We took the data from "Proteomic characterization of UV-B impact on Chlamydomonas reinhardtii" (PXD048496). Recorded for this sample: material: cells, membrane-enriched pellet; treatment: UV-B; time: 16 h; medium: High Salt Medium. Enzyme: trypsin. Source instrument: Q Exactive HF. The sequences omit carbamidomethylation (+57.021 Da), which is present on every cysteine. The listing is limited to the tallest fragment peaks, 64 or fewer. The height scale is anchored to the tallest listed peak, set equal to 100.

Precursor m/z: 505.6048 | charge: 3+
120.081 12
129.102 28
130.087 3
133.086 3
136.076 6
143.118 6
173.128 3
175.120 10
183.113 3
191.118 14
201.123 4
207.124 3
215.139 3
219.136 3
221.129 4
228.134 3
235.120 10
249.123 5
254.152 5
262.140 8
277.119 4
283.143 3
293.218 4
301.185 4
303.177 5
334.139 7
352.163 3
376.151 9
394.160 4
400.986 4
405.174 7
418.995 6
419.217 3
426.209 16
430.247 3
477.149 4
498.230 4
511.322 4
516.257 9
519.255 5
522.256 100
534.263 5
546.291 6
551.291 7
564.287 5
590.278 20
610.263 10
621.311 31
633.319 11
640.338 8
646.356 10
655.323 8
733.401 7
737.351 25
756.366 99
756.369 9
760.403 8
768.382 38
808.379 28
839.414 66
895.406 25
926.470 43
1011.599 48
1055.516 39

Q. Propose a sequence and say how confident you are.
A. {"LKAFEGIPHPYDK": 0.99}

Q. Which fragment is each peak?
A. 120.081 -> imm. F | 129.102 -> y1-H2O | 130.087 -> y1-NH3 | 136.076 -> imm. Y | 262.140 -> y2 | 334.139 -> int FEG | 376.151 -> int PYD | 405.174 -> int AFEG | 519.255 -> y9-H2O(2+) | 522.256 -> y4 | 610.263 -> int PHPYD | 646.356 -> b6 | 756.366 -> y6 | 926.470 -> y8 | 1055.516 -> y9

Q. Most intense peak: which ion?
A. The peak at m/z 522.256 is the ion y4, which here means the last 4 residues (PYDK), charge 1+.